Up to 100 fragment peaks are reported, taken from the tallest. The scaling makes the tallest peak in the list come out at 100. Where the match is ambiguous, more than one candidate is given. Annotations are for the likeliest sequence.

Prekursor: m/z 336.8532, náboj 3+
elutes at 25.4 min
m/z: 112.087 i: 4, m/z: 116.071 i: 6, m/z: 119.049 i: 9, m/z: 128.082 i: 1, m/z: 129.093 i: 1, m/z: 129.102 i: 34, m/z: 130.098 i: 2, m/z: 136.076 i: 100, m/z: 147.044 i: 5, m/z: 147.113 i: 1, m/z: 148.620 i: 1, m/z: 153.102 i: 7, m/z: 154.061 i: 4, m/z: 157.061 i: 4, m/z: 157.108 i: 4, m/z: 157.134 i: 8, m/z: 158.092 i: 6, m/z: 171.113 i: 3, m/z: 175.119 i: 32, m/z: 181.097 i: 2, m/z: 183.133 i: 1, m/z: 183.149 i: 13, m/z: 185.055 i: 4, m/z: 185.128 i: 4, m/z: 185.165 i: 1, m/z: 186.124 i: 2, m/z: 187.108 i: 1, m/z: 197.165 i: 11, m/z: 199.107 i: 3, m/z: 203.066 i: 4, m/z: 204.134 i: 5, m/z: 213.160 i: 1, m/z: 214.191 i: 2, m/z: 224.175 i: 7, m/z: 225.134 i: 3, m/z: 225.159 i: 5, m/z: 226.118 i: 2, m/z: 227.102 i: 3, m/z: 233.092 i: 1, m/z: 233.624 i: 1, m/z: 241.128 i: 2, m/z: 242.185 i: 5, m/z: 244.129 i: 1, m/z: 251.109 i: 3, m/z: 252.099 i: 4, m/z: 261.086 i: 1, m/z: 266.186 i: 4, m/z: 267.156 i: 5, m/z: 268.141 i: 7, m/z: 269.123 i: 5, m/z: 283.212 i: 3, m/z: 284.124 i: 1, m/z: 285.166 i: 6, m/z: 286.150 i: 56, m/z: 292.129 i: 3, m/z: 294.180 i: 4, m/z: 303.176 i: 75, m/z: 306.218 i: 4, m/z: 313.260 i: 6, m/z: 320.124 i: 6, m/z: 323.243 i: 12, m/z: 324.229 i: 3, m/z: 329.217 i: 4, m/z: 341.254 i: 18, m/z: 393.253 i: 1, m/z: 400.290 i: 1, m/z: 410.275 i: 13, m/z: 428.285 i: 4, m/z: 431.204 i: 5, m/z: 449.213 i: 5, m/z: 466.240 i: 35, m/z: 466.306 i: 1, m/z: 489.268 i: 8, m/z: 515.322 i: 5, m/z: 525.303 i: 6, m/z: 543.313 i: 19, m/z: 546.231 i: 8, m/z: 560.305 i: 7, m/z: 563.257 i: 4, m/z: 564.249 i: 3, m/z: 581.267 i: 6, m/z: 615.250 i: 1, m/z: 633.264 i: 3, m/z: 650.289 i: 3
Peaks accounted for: 175.12 = y1 +R | 303.18 = y2 +Q | 466.24 = y3 +Y | 233.62 = y3^2 | 581.27 = y4 +D | 242.19 = b2 +KI | 341.25 = b3 +V | 428.29 = b4 +S | 543.31 = b5 +D | 157.11 = y1-H2O | 158.09 = y1-NH3 | 285.17 = y2-H2O | 286.15 = y2-NH3 | 449.21 = y3-NH3 | 563.26 = y4-H2O | 650.29 = y5-H2O | 224.18 = b2-H2O | 225.16 = b2-NH3 | 323.24 = b3-H2O | 324.23 = b3-NH3 | 410.28 = b4-H2O | 525.30 = b5-H2O | 214.19 = a2 | 313.26 = a3 | 400.29 = a4 | 515.32 = a5 | 185.06 = int SD-H2O | 185.17 = int IV-CO | 187.11 = int VS | 203.07 = int SD | 213.16 = int IV | 292.13 = int YQ | 112.09 = R-NH3 immonium | 136.08 = Y immonium
Suggested sequence: KIVSDYQR
ID confidence: 0.99
Could also be: none
Modifications: none
Mass error: -2.2 ppm
Explained intensity: 66%
Cleavages seen: 6 of 7
From protein: Carboxypeptidase A4 (CPA4, Q9UI42)
Location: 197-204
Species: Homo sapiens
Neutral mass: 1007.538 Da
Stretches of unproven order: K1-I2

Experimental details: Sampled organism(s): Homo sapiens. Enzyme: trypsin. These are HCD spectra.